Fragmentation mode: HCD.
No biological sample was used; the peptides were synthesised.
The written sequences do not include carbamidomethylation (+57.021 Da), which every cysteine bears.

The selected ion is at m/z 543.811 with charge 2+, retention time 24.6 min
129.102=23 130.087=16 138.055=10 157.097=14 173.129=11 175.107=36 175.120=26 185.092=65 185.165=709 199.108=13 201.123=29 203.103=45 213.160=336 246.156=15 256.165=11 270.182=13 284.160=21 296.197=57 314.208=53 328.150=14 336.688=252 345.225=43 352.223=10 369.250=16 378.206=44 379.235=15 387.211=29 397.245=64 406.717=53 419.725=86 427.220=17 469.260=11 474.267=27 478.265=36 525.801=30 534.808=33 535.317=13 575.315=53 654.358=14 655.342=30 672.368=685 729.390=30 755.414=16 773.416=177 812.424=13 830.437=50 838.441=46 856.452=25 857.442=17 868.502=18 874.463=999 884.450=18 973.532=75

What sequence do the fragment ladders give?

The 2+ precursor at m/z 543.811 corresponds to a neutral mass of 1085.607 Da.

The y series is read from the C-terminus and starts from water plus a proton (19.018):
y1 175.120: +156.102 = R
y2 246.156: +71.036 = A
y3 345.225: +99.069 = V
y4 474.267: +129.042 = E
y5 575.315: +101.048 = T
y6 672.368: +97.053 = P
y7 773.416: +101.048 = T
y8 874.463: +101.047 = T
y9 973.532: +99.069 = V
Remainder from the last y ion to MH+: 113.08 = L/I

In the b series, reading runs from the N-terminus and begins at a proton (1.007):
b2 213.160: +212.153 = a gap that may be L/I + V (this step gives no order)
b3 314.208: +101.048 = T

We match the spectrum to IVTTPTEVAR, calculated mass 1085.608 Da. The steps do not tell L from I, so the letters chosen there are not shown by the ladders.

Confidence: 99%
Peak annotations:
173.13,internal VT-CO
175.11,internal TT-CO
175.12,y(1)
185.09,internal TT-H2O
185.17,a(2)
199.11,internal TP
201.12,internal VT
203.10,internal TT
213.16,b(2)
246.16,y(2)
296.20,b(3)-H2O
314.21,b(3)
328.15,internal PTE
336.69,y(6) 2+
345.23,y(3)
378.21,y(7)-H2O 2+
387.21,y(7) 2+
397.25,b(4)-H2O
427.22,internal PTEV
474.27,y(4)
478.27,y(9)-H2O 2+
534.81,parent-H2O 2+
575.32,y(5)
654.36,y(6)-H2O
655.34,y(6)-NH3
672.37,y(6)
773.42,y(7)
856.45,y(8)-H2O
857.44,y(8)-NH3
874.46,y(8)
973.53,y(9)